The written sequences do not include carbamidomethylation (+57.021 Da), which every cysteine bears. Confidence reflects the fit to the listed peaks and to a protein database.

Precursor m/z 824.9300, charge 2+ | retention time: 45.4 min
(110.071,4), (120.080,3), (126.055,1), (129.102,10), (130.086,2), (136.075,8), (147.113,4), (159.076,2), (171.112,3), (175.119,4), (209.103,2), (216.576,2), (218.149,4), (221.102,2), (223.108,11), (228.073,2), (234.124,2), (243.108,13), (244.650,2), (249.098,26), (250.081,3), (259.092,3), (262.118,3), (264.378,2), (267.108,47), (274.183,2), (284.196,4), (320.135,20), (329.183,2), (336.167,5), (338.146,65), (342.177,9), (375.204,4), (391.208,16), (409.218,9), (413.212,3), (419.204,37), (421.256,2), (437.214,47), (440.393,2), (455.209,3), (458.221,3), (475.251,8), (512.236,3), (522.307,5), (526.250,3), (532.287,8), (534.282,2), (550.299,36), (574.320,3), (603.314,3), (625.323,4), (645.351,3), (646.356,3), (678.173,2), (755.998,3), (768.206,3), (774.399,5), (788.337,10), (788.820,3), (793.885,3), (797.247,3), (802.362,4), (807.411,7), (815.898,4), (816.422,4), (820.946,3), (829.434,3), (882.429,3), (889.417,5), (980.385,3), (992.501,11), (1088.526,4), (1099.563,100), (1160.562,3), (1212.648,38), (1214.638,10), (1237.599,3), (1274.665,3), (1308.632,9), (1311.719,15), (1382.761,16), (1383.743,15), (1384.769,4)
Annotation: 110.071 -> immonium H | 129.102 -> y1-H2O | 130.086 -> y1-NH3 | 147.113 -> y1 | 171.112 -> AV internal | 209.103 -> HA internal | 218.149 -> y2 | 249.098 -> b2-H2O | 267.108 -> b2 | 284.196 -> AVL internal | 320.135 -> b3-H2O | 329.183 -> y3-H2O | 338.146 -> b3 | 409.218 -> a4 | 419.204 -> b4-H2O | 421.256 -> HAVL internal | 437.214 -> b4 | 458.221 -> y4-NH3 | 475.251 -> y4 | 522.307 -> a5 | 526.250 -> PLDEA internal | 532.287 -> b5-H2O | 550.299 -> b5 | 574.320 -> y5 | 625.323 -> PLDEAV internal | 645.351 -> y6 | 774.399 -> y7 | 816.422 -> precursor-NH3^2+ | 889.417 -> y8 | 1099.563 -> y10 | 1212.648 -> y11 | 1311.719 -> y12 | 1382.761 -> y13
Likeliest peptide: EHAVLPLDEAVQEAK - secure, 99%
Modifications: none
Elemental formula: C72H117N19O25
Theoretical neutral mass: 1647.8468 Da
Bond coverage: 11 of 14
Protein's organism: Homo sapiens
Observed mass: 1647.845 Da
Order taken from the database: E1-H2, P6-L7, Q12-E13

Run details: The sample is from Homo sapiens. The protease here was trypsin. Fragmentation was done with HCD.